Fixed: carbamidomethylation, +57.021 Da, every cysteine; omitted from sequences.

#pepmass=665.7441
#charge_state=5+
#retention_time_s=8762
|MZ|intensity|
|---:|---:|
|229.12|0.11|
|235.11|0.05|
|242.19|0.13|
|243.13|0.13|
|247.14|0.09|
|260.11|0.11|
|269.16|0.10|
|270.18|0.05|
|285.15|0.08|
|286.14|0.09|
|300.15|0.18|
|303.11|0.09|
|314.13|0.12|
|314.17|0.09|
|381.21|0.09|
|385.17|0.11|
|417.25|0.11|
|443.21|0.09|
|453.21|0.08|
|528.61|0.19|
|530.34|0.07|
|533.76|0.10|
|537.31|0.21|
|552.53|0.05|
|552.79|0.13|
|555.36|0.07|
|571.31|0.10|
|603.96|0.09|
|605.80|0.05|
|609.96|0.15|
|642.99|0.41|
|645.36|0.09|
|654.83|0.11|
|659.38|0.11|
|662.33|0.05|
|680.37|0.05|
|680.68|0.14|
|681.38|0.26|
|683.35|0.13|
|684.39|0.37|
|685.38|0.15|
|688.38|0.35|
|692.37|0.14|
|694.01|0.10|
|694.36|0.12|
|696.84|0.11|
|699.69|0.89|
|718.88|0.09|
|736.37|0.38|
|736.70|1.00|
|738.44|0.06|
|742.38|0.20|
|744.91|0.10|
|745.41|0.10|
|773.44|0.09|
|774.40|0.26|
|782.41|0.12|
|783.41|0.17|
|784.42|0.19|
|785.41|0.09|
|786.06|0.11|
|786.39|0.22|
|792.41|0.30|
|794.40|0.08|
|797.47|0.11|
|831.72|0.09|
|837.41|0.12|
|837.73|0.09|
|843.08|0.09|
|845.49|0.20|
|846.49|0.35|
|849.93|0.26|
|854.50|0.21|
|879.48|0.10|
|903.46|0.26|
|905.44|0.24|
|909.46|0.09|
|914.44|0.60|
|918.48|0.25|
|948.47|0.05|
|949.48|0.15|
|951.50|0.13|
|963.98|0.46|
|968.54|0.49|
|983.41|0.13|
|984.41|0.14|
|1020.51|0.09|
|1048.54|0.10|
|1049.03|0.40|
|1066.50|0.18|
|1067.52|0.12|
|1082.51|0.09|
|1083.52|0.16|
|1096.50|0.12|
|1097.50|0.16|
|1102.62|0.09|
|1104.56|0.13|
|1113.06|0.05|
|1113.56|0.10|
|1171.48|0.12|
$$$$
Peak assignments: 699.69 = y17^3 | 914.44 = y14^2 | 968.54 = b9 | 963.98 = y15^2 | 642.99 = y15^3 | 1049.03 = y17^2 | 684.39 = b6 | 792.41 = y12^2 | 849.93 = y13^2 | 774.40 = y6 | 903.46 = y7 | 905.44 = y14-H2O^2 | 786.39 = y19^3 13C | 854.50 = b8 | 742.38 = y18^3 | 528.61 = y12^3 | 300.15 = int(ELG) | 1066.50 = y8 | 783.41 = y12-H2O^2 | 609.96 = y14^3 | 680.68 = y16^3 | 1104.56 = y18-NH3^2 | 243.13 = int(LE) | 242.19 = b2 | 654.83 = y10^2 | 786.06 = y19^3 | 260.11 = int(MQ) | 417.25 = y3 | 797.47 = b7 | 229.12 = int(VE) | 659.38 = y5 | 533.76 = y8^2 | 1113.56 = y18^2 13C | 843.08 = y21^3 | 314.17 = int(LEA) | 718.88 = y11^2 | 303.11 = int(GNM) | 1020.51 = y16^2 | 443.21 = int(LEAE) | 285.15 = int(LGN) | 555.36 = b5 | 530.34 = y4 | 1113.06 = y18^2 | 270.18 = int(GLV)
Peptide call: LKLEAELGNMQGLVEDFKNKYEDEINKR with an M+1 precursor, 0.90
Chemical formula: C145H235N39O48S
Cleavages seen: 21 of 27
From protein: Keratin, type II cytoskeletal 8 (KRT8, P05787)
Protein positions: 159-186
Organism: Homo sapiens

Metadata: The sample under study is from Homo sapiens. The sample: material: colon mucosal biopsy (sigmoid colon); clinical group: healthy; treatment: formalin-fixed paraffin-embedded; time: 30 min at room temperature before stabilization; method: label-free nanoLC-MS/MS, Q Exactive Plus, positive HCD. The digestion used trypsin. The technique used to fragment the peptides was HCD.